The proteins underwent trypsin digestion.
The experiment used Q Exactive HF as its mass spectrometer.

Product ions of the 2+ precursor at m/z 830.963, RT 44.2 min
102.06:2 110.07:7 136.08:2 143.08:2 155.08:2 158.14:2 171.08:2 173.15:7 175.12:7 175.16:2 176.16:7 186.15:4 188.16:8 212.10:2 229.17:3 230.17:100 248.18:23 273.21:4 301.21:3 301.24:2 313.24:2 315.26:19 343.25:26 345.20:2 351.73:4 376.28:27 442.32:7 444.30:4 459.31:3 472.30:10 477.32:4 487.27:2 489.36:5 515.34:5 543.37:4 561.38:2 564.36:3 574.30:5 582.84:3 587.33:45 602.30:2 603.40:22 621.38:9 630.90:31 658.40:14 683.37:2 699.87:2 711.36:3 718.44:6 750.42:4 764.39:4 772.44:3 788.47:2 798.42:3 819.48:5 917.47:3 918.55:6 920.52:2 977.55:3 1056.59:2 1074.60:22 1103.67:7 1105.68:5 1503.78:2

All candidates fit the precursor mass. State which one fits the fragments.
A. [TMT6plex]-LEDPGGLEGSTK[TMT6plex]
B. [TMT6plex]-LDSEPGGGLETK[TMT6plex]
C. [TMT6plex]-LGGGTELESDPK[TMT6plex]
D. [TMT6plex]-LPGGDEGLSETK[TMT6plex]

Answer: A, [TMT6plex]-LEDPGGLEGSTK[TMT6plex].

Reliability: secure
Assigned peaks:
376.28 → y1
477.32 → y2
564.36 → y3
621.38 → y4
750.42 → y5
920.52 → y7
977.55 → y8
1074.60 → y9
343.25 → b1
472.30 → b2
587.33 → b3
798.42 → b6
459.31 → y2-H2O
1056.59 → y9-H2O
315.26 → a1
444.30 → a2
212.10 → int(PGG)
102.06 → imm E
230.17 → cleaved tag